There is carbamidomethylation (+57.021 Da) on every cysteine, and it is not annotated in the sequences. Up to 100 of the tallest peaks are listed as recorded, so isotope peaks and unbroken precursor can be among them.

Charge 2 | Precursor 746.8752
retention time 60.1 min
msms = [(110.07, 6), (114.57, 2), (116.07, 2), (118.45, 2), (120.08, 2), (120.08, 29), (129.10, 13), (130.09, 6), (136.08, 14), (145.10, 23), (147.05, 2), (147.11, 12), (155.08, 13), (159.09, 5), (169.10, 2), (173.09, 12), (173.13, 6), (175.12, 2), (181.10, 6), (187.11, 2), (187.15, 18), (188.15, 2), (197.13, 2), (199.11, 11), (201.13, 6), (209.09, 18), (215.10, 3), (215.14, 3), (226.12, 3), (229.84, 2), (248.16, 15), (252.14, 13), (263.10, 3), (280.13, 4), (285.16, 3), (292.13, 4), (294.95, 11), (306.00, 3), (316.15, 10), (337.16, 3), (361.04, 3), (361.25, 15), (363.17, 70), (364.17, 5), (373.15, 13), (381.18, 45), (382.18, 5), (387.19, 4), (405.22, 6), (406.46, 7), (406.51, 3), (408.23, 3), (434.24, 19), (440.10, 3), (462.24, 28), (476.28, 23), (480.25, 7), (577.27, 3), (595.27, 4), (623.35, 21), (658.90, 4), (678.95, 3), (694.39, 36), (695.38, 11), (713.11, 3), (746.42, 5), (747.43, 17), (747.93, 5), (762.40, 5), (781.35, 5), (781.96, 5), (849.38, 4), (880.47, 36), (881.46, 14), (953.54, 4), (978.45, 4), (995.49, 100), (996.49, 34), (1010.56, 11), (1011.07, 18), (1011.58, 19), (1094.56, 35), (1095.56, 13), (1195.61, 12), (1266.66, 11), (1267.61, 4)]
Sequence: EPATVDWAFDLTK (99%)
Modified residues: none | Formula: C69H101N15O22 | Monoisotopic mass: 1491.7246 Da | Precursor mass error: +7.6 ppm | Bonds covered: 11 of 12 | Protein: N-alpha-acetyltransferase 40 (NAA40, Q86UY6) | Position in protein: 66-78 | Stretches of unproven order: E1-P2
Peak assignments:
mz,ion
147.11,y1 +K
248.16,y2 +T
361.25,y3 +L
476.28,y4 +D
623.35,y5 +F
694.39,y6 +A
880.47,y7 +W
995.49,y8 +D
1094.56,y9 +V
1195.61,y10 +T
1266.66,y11 +A
129.10,y1-H2O
130.09,y1-NH3
209.09,b2-H2O
280.13,b3-H2O
381.18,b4-H2O
480.25,b5-H2O
595.27,b6-H2O
781.35,b7-H2O
199.11,a2
145.10,int. AT-CO
155.08,int. AT-H2O
169.10,int. PA
173.09,int. AT
173.13,int. TV-CO
187.11,int. VD-CO
187.15,int. LT-CO
197.13,int. LT-H2O
201.13,int. TV
215.10,int. VD
215.14,int. LT
263.10,int. FD
316.15,int. TVD
373.15,int. DWA
387.19,int. ATVD
120.08,imm(F)
159.09,imm(W)
188.15,int. LT-CO 13C
382.18,b4-H2O 13C
695.38,y6 13C
996.49,y8 13C
1095.56,y9 13C

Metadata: Organism(s): Homo sapiens. Peptide fragmentation: HCD.